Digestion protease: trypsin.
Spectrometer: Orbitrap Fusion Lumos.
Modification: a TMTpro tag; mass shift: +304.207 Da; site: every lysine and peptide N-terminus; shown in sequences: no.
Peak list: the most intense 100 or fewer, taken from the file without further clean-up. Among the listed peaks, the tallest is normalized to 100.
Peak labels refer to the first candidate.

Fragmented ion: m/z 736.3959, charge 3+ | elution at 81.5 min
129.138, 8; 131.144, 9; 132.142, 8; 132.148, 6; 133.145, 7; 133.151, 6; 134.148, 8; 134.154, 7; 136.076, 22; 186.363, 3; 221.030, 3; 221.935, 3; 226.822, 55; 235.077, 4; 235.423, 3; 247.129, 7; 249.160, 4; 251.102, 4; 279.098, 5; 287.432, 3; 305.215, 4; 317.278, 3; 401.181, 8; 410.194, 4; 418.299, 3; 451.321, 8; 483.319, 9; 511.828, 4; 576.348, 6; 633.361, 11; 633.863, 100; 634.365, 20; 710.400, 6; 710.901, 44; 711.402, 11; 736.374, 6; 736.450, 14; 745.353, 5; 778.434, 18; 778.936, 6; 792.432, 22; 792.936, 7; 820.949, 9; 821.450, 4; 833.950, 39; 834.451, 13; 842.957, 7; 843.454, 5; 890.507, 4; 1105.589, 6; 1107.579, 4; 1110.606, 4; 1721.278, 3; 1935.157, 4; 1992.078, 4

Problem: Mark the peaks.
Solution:
247.13: y2 +DL
410.19: y3 +Y
418.30: b1 +L
483.32: b3++ +KD
511.83: b4++ +G
576.35: b5++ +E
633.86: b6++ +D
710.90: b8++ +PG
792.43: b9++ +Y
842.96: b10++ +T
833.95: b10-H2O++
251.10: int(YD-CO)
279.10: int(YD)
136.08: Imm-Y
305.22: intact tag
129.14: reporter ion
131.14: reporter ion
132.14: reporter ion
132.15: reporter ion
133.15: reporter ion
133.15: reporter ion
134.15: reporter ion
134.15: reporter ion
634.37: b6++ iso1
711.40: b8++ iso1
792.94: b9++ iso1
834.45: b10-H2O++ iso1
843.45: b10++ iso1

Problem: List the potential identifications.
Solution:
* LKDGEDPGYTLYDL, 99%

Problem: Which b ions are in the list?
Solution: b1, b3, b4, b5, b6, b8, b9 and b10.

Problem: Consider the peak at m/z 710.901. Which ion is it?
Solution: The identity of the m/z 710.901 peak is b8++: the first 8 residues (LKDGEDPG), charge 2+.

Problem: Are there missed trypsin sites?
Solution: Yes: after K2 (1 in all).

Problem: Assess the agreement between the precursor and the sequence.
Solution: With a calculated m/z of 736.3958, the error comes to +0.2 ppm.